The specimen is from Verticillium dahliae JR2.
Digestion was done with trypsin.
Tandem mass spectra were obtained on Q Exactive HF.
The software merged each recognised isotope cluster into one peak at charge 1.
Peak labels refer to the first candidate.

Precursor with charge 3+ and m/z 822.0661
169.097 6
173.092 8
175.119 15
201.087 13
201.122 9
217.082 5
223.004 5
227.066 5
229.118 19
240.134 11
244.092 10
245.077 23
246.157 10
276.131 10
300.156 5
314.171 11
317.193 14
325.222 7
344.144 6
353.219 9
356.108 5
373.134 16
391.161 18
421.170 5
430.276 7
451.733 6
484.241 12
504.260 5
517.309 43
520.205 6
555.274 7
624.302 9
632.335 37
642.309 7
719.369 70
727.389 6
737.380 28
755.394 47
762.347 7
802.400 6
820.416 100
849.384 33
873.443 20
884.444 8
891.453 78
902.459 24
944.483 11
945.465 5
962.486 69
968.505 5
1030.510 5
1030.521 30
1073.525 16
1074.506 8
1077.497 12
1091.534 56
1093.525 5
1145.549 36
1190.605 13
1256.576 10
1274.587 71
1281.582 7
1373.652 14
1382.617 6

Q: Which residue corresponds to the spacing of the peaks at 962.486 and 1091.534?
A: The spacing of 129.048 matches glutamate (E), whose residue mass is 129.043.

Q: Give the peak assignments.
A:
ion	m/z
y1 +R	175.119
y2 +A	246.157
y3 +A	317.193
y4 +L	430.276
y5 +S	517.309
y6 +D	632.335
y7 +S	719.369
y8 +T	820.416
y9 +A	891.453
y10 +A	962.486
y11 +E	1091.534
y12 +V	1190.605
b2 +AP	169.097
b3 +A	240.134
b4 +L	353.219
b6 +SD	555.274
b7 +S	642.309
b8 +I	755.394
b9 +F	902.459
b10 +Q	1030.521
b11 +D	1145.549
b12 +E	1274.587
b13 +V	1373.652
y8-H2O	802.400
y9-H2O	873.443
y10-H2O	944.483
y10-NH3	945.465
y11-H2O	1073.525
y11-NH3	1074.506
b7-H2O	624.302
b8-H2O	737.380
b9-H2O	884.444
b12-H2O	1256.576
a4	325.222
AT internal	173.092
EA internal	201.087
LS internal	201.122
DE-CO internal	217.082
DE-H2O internal	227.066
EV internal	229.118
QD internal	244.092
DE internal	245.077
VEA internal	300.156
DEV internal	344.144
QDE internal	373.134
FQD internal	391.161
PALSD internal	484.241
FQDE internal	520.205

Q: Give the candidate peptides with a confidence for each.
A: APALSDSIFQDEVEAATSDSLAAR (confidence 0.98)